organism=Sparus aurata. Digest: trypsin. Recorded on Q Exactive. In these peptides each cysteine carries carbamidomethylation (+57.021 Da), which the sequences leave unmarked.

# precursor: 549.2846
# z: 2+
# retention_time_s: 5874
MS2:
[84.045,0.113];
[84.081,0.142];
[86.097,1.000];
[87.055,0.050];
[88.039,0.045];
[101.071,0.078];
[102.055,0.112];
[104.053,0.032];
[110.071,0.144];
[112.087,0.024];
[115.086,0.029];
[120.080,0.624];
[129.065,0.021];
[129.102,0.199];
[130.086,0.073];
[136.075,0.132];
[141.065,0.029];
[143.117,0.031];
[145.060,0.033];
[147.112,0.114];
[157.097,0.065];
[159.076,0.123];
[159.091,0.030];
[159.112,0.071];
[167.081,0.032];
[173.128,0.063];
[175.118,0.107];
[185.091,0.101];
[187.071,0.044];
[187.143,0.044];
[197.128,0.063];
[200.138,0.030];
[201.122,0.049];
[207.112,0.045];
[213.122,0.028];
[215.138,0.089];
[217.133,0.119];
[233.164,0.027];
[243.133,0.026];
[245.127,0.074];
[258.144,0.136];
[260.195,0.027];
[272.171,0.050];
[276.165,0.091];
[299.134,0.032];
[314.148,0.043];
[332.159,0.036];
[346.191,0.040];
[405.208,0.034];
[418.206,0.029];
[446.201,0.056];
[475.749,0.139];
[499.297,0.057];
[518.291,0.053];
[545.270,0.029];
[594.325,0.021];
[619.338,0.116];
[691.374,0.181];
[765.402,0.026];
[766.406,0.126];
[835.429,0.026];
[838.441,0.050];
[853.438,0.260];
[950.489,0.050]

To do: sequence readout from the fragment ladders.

A precursor at m/z 549.2846 with charge 2+ means a neutral mass of 1096.555 Da.

Series: y; read from: C-terminus; start: water plus a proton (19.018):
y1 175.118: +156.100 = R
y2 276.165: +101.047 = T
y3 405.208: +129.043 = E
y4 518.291: +113.083 = L/I
y5 619.338: +101.047 = T
y6 766.406: +147.068 = F
y7 853.438: +87.032 = S
y8 950.489: +97.051 = P
Beyond the last y ion, up to the whole peptide (MH+): 147.07 = F

From a start of one proton (1.007), the b ions read from the N-terminal end:
b2 245.127: +244.120 = a gap consistent with F + P, or L/I + M
b3 332.159: +87.032 = S

The peptide FPSFTLETR is the match, with a theoretical mass of 1096.555 Da. The mass differences alone cannot distinguish L from I.

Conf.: 0.99
Fragment assignments:
86.10 → imm L/I
120.08 → imm F
853.44 → y7+
475.75 → y8++
766.41 → y6+
217.13 → a2+
619.34 → y5+
84.05 → imm E-H2O
102.06 → imm E
175.12 → y1+
185.09 → int. PS
276.17 → y2+
215.14 → int. TL
245.13 → b2+
157.10 → int. PS-CO
197.13 → int. TL-H2O
518.29 → y4+
950.49 → y8+
187.14 → int. TL-CO
314.15 → b3-H2O+
332.16 → b3+
405.21 → y3+
167.08 → int. PS-H2O
243.13 → int. LE
835.43 → y7-H2O+
112.09 → imm R-NH3
Another precursor seems to contribute: SGLFPSNFVK/2 at m/z 548.30, with b2+ 145.06, y1+ 147.11, b3+ 258.14, y5+ 594.33, y6+ 691.37, y7+ 838.44